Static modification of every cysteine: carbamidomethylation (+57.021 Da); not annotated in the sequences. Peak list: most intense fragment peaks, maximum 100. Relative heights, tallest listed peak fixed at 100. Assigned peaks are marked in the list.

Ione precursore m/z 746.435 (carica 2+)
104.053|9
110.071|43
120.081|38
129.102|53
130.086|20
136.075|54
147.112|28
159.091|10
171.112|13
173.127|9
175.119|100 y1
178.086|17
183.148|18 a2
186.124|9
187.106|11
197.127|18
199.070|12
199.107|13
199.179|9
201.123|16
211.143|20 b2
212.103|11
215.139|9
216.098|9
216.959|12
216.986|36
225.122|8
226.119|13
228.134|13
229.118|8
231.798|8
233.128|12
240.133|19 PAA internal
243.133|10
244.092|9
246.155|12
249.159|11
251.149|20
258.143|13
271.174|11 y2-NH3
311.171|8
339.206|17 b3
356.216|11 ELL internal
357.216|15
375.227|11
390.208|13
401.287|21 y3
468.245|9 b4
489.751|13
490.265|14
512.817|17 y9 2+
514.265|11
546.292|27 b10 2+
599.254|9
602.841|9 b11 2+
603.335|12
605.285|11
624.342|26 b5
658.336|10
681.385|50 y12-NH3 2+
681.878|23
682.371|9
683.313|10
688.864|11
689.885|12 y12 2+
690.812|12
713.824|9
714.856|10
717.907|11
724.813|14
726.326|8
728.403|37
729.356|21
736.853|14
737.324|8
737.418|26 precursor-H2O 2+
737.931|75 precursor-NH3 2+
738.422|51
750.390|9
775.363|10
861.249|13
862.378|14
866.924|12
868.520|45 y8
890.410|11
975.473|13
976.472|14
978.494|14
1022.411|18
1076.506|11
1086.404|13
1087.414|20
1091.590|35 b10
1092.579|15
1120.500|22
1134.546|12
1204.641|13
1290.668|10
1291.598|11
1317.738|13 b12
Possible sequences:
1. IPQERPAAVELLR | secure
Formula: C66H114N20O19 | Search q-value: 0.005 | Source protein: Serine/threonine-protein kinase TAO3 (Taok3, Q8BYC6) | Organism: Mus musculus

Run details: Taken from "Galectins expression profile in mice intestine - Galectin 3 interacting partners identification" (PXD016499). Sample organism: Mus musculus. Recorded for this sample: strain: C57BL/6; material: jejunum enterocytes. The proteins underwent trypsin digestion. Precursor fragmentation: HCD.